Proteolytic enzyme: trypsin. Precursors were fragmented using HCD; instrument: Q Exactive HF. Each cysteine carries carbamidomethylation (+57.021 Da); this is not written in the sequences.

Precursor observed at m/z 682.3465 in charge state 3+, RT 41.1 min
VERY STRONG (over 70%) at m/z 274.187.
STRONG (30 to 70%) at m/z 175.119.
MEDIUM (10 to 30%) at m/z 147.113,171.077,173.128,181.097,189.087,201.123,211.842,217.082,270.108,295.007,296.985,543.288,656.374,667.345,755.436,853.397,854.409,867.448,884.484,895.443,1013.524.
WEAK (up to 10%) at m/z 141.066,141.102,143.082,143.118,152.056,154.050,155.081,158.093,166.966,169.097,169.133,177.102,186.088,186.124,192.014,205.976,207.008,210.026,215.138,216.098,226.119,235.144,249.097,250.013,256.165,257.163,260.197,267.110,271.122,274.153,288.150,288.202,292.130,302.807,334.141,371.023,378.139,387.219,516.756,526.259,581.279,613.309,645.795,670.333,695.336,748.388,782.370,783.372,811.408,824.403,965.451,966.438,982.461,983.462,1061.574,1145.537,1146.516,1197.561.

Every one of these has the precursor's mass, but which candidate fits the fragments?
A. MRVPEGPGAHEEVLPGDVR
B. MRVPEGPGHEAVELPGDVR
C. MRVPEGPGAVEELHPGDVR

Candidate A. Totals of matched b and y ions: 17 for A, 12 for B and 10 for C.

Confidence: near certain
Peaks accounted for:
ion	m/z
internal-GP	155.081
y1-NH3	158.093
y1	175.119
internal-PGA	226.119
internal-HE-H2O	249.097
y2-NH3	257.163
internal-HE	267.110
internal-PGD	270.108
b2-NH3	271.122
y2	274.187
b2	288.150
b3	387.219
b10^2	516.756
y5-NH3	526.259
y5	543.288
b11^2	581.279
b5	613.309
b12^2	645.795
y6	656.374
b6	670.333
b13^2	695.336
y7	755.436
b8	824.403
y8-NH3	867.448
y8	884.484
b9	895.443
y9	1013.524